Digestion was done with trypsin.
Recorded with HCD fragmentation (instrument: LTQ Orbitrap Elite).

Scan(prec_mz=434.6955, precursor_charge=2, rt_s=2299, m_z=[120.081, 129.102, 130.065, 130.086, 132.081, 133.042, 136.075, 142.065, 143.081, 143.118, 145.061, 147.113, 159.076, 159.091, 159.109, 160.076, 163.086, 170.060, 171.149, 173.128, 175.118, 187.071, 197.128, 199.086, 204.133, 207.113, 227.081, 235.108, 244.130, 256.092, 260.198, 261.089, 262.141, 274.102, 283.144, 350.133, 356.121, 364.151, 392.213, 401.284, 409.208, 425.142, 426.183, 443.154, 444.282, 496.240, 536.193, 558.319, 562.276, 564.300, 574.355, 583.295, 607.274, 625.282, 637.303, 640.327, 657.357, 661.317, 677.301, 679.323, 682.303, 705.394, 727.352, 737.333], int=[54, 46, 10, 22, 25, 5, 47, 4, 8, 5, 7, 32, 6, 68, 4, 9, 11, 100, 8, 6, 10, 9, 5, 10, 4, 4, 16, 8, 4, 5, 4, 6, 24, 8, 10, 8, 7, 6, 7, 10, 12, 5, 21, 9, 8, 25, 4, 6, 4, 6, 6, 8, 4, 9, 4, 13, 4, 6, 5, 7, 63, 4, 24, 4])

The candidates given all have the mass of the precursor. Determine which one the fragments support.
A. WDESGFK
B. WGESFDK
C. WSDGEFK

B
Count the b and y ions that match: 2 for A, 6 for B and 2 for C.

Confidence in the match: near certain, 99%
Annotated peaks:
120.08	imm F
129.10	y1-H2O
130.09	y1-NH3
147.11	y1
159.09	imm W
244.13	y2-H2O
256.09	int GES-H2O
262.14	y2
274.10	int GES
350.13	int SFD
364.15	int ESF
409.21	y3
426.18	parent-NH3 2+
496.24	y4
607.27	y5-H2O
625.28	y5
682.30	y6